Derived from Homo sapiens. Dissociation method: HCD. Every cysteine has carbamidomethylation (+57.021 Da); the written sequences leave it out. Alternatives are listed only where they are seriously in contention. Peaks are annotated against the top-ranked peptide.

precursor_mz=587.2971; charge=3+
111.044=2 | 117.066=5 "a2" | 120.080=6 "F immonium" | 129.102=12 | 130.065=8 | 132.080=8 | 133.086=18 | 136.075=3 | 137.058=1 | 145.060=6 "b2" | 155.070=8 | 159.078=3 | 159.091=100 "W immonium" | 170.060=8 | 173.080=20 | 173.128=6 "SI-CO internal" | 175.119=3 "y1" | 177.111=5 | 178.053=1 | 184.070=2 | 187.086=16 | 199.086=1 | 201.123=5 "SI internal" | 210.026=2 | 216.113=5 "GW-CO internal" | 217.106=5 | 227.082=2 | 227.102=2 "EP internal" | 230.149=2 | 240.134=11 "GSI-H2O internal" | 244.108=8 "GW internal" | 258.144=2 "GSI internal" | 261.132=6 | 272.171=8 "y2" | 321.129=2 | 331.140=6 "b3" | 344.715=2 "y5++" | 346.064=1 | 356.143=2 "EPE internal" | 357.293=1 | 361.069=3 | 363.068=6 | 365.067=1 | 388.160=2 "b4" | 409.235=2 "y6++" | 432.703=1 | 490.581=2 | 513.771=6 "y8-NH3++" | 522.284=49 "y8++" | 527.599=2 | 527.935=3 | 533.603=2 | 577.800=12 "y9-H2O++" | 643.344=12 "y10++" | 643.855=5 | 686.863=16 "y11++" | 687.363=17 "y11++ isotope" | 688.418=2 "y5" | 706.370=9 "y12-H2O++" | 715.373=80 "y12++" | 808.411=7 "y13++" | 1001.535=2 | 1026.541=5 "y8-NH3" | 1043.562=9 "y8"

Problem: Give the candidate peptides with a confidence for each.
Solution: SGWGSIEPEEFLRPR [confident]

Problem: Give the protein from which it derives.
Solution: Kallikrein-2 (KLK2, P20151), residues 155 to 169.

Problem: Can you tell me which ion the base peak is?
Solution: At m/z 159.091: W immonium, corresponding to the immonium ion of tryptophan.

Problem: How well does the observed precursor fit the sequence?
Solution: By calculation the m/z is 587.2969, which means an error of +0.3 ppm.

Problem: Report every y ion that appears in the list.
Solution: y1, y2, y5, y6, y8, y10, y11, y12 and y13.